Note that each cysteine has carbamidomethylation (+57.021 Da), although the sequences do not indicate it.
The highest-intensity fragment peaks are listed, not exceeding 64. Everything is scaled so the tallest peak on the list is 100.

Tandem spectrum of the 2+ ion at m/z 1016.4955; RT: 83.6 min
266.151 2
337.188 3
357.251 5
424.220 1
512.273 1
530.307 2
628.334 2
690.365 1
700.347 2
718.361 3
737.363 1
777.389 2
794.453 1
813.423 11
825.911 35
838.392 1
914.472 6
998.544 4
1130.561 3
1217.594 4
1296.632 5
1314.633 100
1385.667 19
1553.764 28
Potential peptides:
1. FFSPPAAPSSETPGENIQR (confidence 99%)
Mods: none; Error: +3.3 ppm; Matched intensity: 94%; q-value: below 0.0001; Order not fixed by the main ion series: F1-S3, P5-A6, S10-E11, P13-E15, N16-R19
Peak identities: 1314.633 = y12; 825.911 = y16++; 1553.764 = y15; 1385.667 = y13; 813.423 = y7; 914.472 = y8; 1296.632 = y12-H2O; 1217.594 = y11; 718.361 = b7; 1130.561 = y10; 337.188 = internal PPAA; 530.307 = y4; 700.347 = b7-H2O; 777.389 = y15++; 266.151 = internal PPA; 424.220 = internal PAAPS; 690.365 = a7

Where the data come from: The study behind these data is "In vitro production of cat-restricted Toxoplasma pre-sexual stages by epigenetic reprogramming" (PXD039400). Species listed for the study: Homo sapiens and Toxoplasma gondii RH. Digested with trypsin. Tandem mass spectra were obtained on Q Exactive HF.